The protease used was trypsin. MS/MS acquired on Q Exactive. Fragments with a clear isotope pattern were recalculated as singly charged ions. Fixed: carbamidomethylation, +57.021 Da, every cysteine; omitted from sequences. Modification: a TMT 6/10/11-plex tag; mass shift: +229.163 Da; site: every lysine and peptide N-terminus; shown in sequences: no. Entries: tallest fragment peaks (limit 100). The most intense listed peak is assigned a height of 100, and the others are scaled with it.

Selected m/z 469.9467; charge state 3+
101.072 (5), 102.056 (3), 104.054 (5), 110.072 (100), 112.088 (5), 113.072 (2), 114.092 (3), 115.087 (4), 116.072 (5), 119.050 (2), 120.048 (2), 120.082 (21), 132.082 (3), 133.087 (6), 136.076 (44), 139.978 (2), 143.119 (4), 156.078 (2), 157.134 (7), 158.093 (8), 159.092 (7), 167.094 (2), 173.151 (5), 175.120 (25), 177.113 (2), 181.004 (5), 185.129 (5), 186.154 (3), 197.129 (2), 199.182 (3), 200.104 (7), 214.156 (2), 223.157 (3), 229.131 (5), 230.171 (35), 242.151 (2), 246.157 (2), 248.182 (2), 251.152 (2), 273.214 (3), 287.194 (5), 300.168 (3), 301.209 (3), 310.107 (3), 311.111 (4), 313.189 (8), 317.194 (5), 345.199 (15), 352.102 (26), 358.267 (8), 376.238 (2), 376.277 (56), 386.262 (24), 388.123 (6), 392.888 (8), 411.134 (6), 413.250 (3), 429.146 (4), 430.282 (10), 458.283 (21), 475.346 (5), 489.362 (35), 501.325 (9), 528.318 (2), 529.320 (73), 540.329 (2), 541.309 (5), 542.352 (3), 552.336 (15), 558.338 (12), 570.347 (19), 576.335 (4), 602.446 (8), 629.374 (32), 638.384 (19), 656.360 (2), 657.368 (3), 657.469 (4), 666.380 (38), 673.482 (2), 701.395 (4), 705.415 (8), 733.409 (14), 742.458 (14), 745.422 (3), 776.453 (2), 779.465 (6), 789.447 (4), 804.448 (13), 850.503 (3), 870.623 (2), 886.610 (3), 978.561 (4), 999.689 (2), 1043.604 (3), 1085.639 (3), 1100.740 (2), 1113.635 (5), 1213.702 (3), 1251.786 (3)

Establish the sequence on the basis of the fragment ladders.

Precursor m/z 469.9467, charge 3+, neutral mass 1406.818 Da.

From the C-terminus, the y series, with water plus one proton (19.018) as its origin:
y1 175.120: +156.102 = R
y2 246.157: +71.037 = A
y3 317.194: +71.037 = A
y4 430.282: +113.088 = L/I
y5 558.338: +128.056 = Q
y6 629.374: +71.036 = A
y7 742.458: +113.084 = L/I
Going from the last y ion to the whole peptide (MH+): 665.37 = a gap (residues unknown)

b ions read from the N-terminal end; the starting point is a proton (1.007):
b1 345.199: +344.192 = D with the terminal +229.16
b2 458.283: +113.084 = L/I
b3 529.320: +71.037 = A
b4 666.380: +137.060 = H
b5 779.465: +113.085 = L/I
b6 850.503: +71.038 = A
b7 978.561: +128.058 = Q

It matches DLAHLAQLAAR, which is 1406.820 Da by calculation. The steps do not tell L from I, so the letters chosen there are not shown by the ladders.

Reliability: firm
Labelled peaks: 175.120 is y(1), 246.157 is y(2), 317.194 is y(3), 430.282 is y(4), 558.338 is y(5), 629.374 is y(6), 742.458 is y(7), 345.199 is b(1), 458.283 is b(2), 529.320 is b(3), 666.380 is b(4), 779.465 is b(5), 850.503 is b(6), 978.561 is b(7), 158.093 is y(1)-NH3, 229.131 is y(2)-NH3, 300.168 is y(3)-NH3, 413.250 is y(4)-NH3, 541.309 is y(5)-NH3, 501.325 is a(3), 638.384 is a(4), 157.134 is internal LA-CO, 185.129 is internal LA, 200.104 is internal AQ, 214.156 is internal QL-CO, 223.157 is internal HL-CO, 242.151 is internal QL, 251.152 is internal HL, 313.189 is internal LAQ, 101.072 is immonium Q, 110.072 is immonium H, 112.088 is immonium R-NH3, 230.171 is cleaved tag